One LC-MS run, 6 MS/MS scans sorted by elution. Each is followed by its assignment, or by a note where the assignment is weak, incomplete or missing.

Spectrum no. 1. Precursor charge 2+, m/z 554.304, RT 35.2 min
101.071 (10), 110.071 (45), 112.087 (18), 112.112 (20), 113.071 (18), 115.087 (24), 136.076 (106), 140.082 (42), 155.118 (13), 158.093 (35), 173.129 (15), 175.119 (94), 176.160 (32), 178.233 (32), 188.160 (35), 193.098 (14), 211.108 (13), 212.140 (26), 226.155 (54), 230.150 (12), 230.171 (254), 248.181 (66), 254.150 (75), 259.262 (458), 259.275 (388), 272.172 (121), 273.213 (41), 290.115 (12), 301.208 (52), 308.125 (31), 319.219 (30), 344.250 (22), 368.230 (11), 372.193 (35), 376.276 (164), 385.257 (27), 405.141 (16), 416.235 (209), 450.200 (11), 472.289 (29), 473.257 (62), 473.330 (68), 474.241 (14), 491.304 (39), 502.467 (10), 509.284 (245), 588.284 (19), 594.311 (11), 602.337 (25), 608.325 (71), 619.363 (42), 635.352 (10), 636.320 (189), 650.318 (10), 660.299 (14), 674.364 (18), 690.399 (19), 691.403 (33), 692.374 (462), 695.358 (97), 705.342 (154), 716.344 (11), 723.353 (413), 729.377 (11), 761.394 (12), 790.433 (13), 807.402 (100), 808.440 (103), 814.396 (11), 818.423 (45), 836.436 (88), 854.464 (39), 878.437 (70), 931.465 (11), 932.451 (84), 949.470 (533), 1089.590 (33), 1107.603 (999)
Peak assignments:
| m/z | ion |
|---|---|
| 1107.603 | precursor |
| 692.374 | y(6) |
| 723.353 | b(5) |
| 230.171 | whole tag |
| 416.235 | b(2) |
| 636.320 | b(4) |
| 705.342 | b(5)-H2O |
| 272.172 | y(2) |
| 136.076 | Y immonium |
| 808.440 | a(6) |
| 807.402 | y(7) |
| 695.358 | a(5) |
| 175.119 | y(1) |
| 836.436 | b(6) |
| 608.325 | a(4) |
| 473.257 | b(3) |
| 301.208 | b(1) |
| 818.423 | b(6)-H2O |
| 273.213 | a(1) |
| 158.093 | y(1)-NH3 |
| 308.125 | int GYS |
| 472.289 | y(4) |
| 385.257 | y(3) |
| 112.087 | R-NH3 immonium |
| 674.364 | y(6)-H2O |
| 290.115 | int GYS-H2O |
| 368.230 | y(3)-NH3 |
| 635.352 | y(5) |
Top candidate: (tmt)-AN(deam)GYSIPR, very strong, 99%
Chemical formula: C46[13C]4H79N12[15N]O15
Matched intensity: 56%
Backbone bonds with an ion: 7 of 7
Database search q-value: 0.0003

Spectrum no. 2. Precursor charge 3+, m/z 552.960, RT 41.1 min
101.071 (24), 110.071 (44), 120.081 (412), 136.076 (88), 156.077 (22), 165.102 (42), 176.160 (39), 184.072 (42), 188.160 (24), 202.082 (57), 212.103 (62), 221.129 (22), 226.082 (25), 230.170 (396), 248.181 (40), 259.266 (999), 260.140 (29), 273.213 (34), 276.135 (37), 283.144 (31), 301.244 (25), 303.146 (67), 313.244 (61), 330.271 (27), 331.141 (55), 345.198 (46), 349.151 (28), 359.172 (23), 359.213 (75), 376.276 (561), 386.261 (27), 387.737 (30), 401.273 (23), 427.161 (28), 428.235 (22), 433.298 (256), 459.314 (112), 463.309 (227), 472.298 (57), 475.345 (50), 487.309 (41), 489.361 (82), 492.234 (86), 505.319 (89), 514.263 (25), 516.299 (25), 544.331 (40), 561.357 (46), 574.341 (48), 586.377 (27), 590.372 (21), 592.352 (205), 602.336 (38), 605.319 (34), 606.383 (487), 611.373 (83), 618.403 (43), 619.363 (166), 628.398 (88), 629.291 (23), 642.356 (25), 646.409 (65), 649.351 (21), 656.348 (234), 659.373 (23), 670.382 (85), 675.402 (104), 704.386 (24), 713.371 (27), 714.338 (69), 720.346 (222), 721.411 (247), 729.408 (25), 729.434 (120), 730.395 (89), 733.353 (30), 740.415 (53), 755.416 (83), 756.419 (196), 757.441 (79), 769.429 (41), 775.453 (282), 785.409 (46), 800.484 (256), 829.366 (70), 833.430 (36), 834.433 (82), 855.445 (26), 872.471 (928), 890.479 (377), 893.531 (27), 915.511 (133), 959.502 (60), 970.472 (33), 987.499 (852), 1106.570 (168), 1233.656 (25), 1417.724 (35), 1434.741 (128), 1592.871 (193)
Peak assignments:
| m/z | ion |
|---|---|
| 872.471 | b(5) |
| 987.499 | b(6) |
| 376.276 | y(1) |
| 606.383 | y(3)-CH4SO |
| 120.081 | F immonium |
| 230.170 | whole tag |
| 721.411 | y(4)-CH4SO |
| 459.314 | y(2)-CH4SO |
| 628.398 | b(3) |
| 670.382 | y(3) |
| 611.373 | b(3)-NH3 |
| 757.441 | b(4) |
| 359.213 | b(1) |
| 959.502 | a(6) |
| 472.298 | b(2) |
| 740.415 | b(4)-NH3 |
| 785.409 | y(4) |
| 970.472 | b(6)-NH3 |
| 855.445 | b(5)-NH3 |
| 514.263 | int LREN(deam) |
Top candidate: (tmt)-ELREN(deam)N(deam)FM(ox)K(tmt), very strong, 99%
Chemical formula: C66[13C]8H119N15[15N]2O23S
Matched intensity: 41%
Backbone bonds with an ion: 7 of 8
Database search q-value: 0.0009

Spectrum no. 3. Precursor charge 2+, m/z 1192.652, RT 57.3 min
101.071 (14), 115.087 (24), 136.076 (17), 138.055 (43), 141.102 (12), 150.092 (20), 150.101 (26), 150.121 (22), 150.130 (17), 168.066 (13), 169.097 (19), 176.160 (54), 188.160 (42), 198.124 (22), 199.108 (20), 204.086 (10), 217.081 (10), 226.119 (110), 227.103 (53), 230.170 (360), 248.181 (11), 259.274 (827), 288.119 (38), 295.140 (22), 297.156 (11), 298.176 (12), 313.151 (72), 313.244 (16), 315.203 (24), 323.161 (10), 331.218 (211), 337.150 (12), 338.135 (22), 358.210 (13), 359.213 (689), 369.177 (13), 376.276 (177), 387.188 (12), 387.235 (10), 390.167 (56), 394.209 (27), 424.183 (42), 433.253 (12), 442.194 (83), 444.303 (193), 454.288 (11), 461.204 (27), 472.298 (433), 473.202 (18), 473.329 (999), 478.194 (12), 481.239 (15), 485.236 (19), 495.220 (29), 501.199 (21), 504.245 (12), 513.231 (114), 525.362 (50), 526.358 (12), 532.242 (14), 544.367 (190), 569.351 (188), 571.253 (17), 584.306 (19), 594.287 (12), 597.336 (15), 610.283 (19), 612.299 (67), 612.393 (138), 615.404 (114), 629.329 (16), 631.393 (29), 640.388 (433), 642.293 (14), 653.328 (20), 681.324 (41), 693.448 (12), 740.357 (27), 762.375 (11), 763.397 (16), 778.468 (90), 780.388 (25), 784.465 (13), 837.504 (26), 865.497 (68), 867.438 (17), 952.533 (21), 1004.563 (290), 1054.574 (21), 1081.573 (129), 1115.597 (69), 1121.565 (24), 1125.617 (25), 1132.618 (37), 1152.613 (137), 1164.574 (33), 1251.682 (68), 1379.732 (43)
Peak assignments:
| m/z | ion |
|---|---|
| 473.329 | y(2) |
| 359.213 | b(1) |
| 640.388 | b(4) |
| 472.298 | b(2) |
| 230.170 | whole tag |
| 1004.563 | y(7) |
| 331.218 | a(1) |
| 444.303 | a(2) |
| 544.367 | y(3) |
| 569.351 | b(3) |
| 376.276 | y(1) |
| 612.393 | a(4) |
| 1152.613 | b(9) |
| 1081.573 | b(8) |
| 615.404 | y(4) |
| 513.231 | int PQSEA |
| 226.119 | int PQ |
| 778.468 | y(5) |
| 442.194 | int PQSE |
| 313.151 | int PQS |
| 1115.597 | y(8)-NH3 |
| 865.497 | b(6) |
| 1251.682 | b(10) |
| 612.299 | int PQSEAV |
| 390.167 | int PEY |
| 227.103 | int PE |
| 1379.732 | b(11) |
| 288.119 | int SEA |
| 1132.618 | y(8) |
| 394.209 | int PAPQ |
| 461.204 | int PEYA |
| 837.504 | a(6) |
| 198.124 | int PQ-CO |
| 295.140 | int PQS-H2O |
| 952.533 | b(7) |
| 199.108 | int PE-CO |
| 610.283 | int PAPQSE |
| 169.097 | int PA |
| 136.076 | Y immonium |
| 481.239 | int PAPQS |
| 532.242 | int PEYAA |
| 101.071 | Q immonium |
| 526.358 | y(3)-H2O |
| 387.188 | int SEAV |
| 141.102 | int PA-CO |
| 454.288 | b(2)-H2O |
| 297.156 | int APQ |
| 217.081 | int SE |
Top candidate: (tmt)-ELPAPQSEAVQPEYAAPK(tmt) isolated at M+1, very strong, 99%
Chemical formula: C102[13C]8H173N23[15N]2O33
Matched intensity: 76%
Backbone bonds with an ion: 15 of 17
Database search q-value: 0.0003

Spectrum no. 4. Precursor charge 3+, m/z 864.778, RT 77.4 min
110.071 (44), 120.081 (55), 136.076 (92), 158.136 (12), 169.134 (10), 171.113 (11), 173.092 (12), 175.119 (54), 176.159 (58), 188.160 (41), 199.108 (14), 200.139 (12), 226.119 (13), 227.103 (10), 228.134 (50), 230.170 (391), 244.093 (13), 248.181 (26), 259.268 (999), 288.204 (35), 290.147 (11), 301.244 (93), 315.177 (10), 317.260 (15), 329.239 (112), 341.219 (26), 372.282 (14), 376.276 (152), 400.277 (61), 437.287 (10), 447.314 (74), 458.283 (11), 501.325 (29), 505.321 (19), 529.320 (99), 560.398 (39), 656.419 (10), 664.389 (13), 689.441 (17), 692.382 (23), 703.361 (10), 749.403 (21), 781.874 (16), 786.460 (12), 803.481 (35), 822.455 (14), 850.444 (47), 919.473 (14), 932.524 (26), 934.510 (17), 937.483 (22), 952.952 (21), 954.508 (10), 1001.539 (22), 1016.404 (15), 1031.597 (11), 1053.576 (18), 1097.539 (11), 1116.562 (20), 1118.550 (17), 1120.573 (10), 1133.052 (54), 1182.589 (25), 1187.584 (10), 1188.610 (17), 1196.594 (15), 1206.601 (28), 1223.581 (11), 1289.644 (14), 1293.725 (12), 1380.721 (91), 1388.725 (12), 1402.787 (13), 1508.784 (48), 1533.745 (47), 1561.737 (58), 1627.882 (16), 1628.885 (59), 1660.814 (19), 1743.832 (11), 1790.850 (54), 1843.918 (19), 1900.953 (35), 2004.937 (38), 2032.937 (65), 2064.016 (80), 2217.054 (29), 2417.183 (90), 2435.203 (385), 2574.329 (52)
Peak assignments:
| m/z | ion |
|---|---|
| 230.170 | whole tag |
| 376.276 | y(1) |
| 329.239 | b(1) |
| 529.320 | b(3) |
| 301.244 | a(1) |
| 136.076 | Y immonium |
| 1380.721 | y(10) |
| 2064.016 | y(17) |
| 447.314 | y(2) |
| 2032.937 | b(17) |
| 400.277 | b(2) |
| 1561.737 | b(13) |
| 120.081 | F immonium |
| 1508.784 | y(12) |
| 850.444 | b(6) |
| 1533.745 | a(13) |
| 560.398 | y(3) |
| 2004.937 | a(17) |
| 803.481 | y(5) |
| 1900.953 | y(16) |
| 501.325 | a(3) |
| 2217.054 | b(19) |
| 932.524 | y(6) |
| 692.382 | b(4) |
| 937.483 | b(7) |
| 749.403 | b(5) |
| 1660.814 | b(14) |
| 1843.918 | y(15) |
| 689.441 | y(4) |
| 919.473 | b(7)-H2O |
| 822.455 | a(6) |
| 372.282 | a(2) |
| 664.389 | a(4) |
| 226.119 | int GAP |
| 786.460 | y(5)-NH3 |
| 1031.597 | y(7) |
Top candidate: (tmt)-VAEYGTSFGAPTEVENELAK(tmt) + a sodium ion in place of a proton (+21.982 Da) (site open), strong, 90%

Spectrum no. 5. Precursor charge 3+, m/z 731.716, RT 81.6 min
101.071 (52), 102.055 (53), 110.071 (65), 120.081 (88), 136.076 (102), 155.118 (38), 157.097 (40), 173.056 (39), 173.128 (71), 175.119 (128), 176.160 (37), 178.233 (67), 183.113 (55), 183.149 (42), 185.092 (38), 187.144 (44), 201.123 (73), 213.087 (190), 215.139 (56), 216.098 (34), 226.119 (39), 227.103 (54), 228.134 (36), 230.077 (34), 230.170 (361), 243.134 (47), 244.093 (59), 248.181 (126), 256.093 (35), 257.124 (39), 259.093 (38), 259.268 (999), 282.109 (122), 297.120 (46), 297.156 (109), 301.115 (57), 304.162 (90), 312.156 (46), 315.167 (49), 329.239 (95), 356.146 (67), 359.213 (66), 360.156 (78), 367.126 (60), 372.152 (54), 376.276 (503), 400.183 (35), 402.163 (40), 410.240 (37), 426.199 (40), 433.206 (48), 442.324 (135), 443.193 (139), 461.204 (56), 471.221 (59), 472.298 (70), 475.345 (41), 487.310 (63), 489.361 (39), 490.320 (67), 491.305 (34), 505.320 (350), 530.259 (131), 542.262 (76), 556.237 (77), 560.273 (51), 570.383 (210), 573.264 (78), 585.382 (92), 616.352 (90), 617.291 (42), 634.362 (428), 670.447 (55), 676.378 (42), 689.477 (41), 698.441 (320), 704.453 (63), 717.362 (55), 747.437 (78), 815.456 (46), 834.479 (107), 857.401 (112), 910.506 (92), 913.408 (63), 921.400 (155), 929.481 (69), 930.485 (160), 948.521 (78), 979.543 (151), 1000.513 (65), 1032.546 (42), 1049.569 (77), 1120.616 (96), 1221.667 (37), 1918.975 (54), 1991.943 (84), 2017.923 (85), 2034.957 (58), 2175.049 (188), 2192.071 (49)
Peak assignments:
| m/z | ion |
|---|---|
| 376.276 | y(1) |
| 230.170 | whole tag |
| 921.400 | b(5) |
| 857.401 | b(5)-CH4SO |
| 490.320 | y(2) |
| 359.213 | b(1) |
| 704.453 | y(4) |
| 102.055 | E immonium |
Top candidate: (tmt)-EM(ox)NWDPEEIVTLNK(tmt) isolated at M+1, weak, 50%

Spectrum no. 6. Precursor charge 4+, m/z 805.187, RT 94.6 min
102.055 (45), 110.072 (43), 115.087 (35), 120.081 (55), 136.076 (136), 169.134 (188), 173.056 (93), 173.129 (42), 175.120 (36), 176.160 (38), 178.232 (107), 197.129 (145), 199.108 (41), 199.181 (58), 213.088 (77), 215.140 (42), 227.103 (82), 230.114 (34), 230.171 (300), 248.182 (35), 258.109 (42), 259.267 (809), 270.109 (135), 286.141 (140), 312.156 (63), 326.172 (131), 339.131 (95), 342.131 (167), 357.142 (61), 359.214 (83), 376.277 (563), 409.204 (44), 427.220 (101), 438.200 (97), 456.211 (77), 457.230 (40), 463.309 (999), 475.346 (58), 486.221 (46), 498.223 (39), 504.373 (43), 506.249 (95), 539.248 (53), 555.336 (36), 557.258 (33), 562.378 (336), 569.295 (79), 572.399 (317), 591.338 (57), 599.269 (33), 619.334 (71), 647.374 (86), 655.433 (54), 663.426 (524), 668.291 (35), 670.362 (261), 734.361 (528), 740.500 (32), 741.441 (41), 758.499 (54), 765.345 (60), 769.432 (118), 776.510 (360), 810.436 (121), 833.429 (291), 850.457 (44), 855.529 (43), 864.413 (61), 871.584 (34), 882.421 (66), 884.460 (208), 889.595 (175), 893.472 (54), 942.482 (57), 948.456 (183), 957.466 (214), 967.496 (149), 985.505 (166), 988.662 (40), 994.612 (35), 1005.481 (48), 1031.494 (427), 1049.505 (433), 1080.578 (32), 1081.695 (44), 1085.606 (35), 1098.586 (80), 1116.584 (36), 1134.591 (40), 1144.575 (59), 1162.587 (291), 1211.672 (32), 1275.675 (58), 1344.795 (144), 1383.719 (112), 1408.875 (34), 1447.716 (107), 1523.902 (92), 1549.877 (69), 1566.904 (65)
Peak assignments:
| m/z | ion |
|---|---|
| 463.309 | y(2) |
| 376.277 | y(1) |
| 734.361 | b(4) |
| 663.426 | y(4) |
| 1049.505 | b(7) |
| 1031.494 | b(7)-H2O |
| 776.510 | y(5) |
| 562.378 | y(3) |
| 230.171 | whole tag |
| 833.429 | b(5) |
| 1162.587 | b(8) |
| 670.362 | b(4)-CH4SO |
| 884.460 | b(6)-CH4SO |
| 169.134 | int PV-CO |
| 948.456 | b(6) |
| 889.595 | y(6) |
| 985.505 | b(7)-CH4SO |
| 197.129 | int PV |
| 1344.795 | y(11) |
| 286.141 | int IGD |
| 270.109 | int GDP |
| 326.172 | int PVE |
| 769.432 | b(5)-CH4SO |
| 1383.719 | b(11)-CH4SO |
| 1447.716 | b(11) |
| 427.220 | int PVET |
| 506.249 | b(2) |
| 173.056 | int GD |
| 359.214 | b(1) |
| 1098.586 | b(8)-CH4SO |
| 569.295 | int PDGSVI |
| 213.088 | int DP |
| 456.211 | int PDGSV |
| 619.334 | b(3) |
| 312.156 | int DPV |
| 357.142 | int PDGS |
| 1144.575 | b(8)-H2O |
| 1275.675 | b(9) |
| 591.338 | a(3) |
| 758.499 | y(5)-H2O |
| 102.055 | E immonium |
| 215.140 | int TI |
| 199.108 | int TP |
| 1134.591 | a(8) |
| 988.662 | y(7) |
| 555.336 | b(3)-CH4SO |
| 871.584 | y(6)-H2O |
| 1211.672 | b(9)-CH4SO |
Top candidate: (tmt)-EM(ox)IDVN(deam)TIIGDPVETPDGSVILTVSK(tmt), very strong, 99%
Chemical formula: C135[13C]8H239N29[15N]2O49S
Matched intensity: 67%
Backbone bonds with an ion: 18 of 25
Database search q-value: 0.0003

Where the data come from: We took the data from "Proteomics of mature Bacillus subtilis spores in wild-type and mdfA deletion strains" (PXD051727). Source species: Bacillus subtilis PY79. Experimental condition: strain: PY79; material: mature spores; extract: high pH reversed-phase peptide fraction; fraction: 2. The proteins were cleaved with trypsin. MS used: Orbitrap Fusion.